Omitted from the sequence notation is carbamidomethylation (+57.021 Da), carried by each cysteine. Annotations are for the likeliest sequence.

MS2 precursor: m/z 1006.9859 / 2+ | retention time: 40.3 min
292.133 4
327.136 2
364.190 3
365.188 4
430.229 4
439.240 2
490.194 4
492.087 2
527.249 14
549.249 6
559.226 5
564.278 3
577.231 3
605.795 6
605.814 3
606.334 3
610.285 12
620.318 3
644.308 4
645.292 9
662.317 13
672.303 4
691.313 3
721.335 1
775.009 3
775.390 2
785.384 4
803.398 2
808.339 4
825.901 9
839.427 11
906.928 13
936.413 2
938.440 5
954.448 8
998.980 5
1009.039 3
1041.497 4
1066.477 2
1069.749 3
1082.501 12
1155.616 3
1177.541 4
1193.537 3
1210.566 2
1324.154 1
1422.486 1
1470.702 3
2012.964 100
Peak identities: 610.285 (y5), 839.427 (y7), 954.448 (y8), 1082.501 (y9), 1210.566 (y10), 605.795 (y10 2+), 906.928 (y14 2+), 364.190 (b3), 527.249 (b4), 803.398 (b6), 1193.537 (y10-NH3), 672.303 (b5-H2O), 785.384 (b6-H2O), 1041.497 (b8-H2O), 2012.964 (p), 490.194 (internal YYY)
Hits:
  SLYYYIQQDTKGDYQK (prob. 99%)
PTMs: none
Calculated monoisotopic mass: 2011.9527 Da
Precursor error: +2.2 ppm
Intensity explained: 62%
Bonds covered: 8 of 15
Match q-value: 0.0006
Measured neutral mass: 2011.957 Da

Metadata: The peptides come from proteins digested with trypsin. For these measurements the instrument was Q Exactive.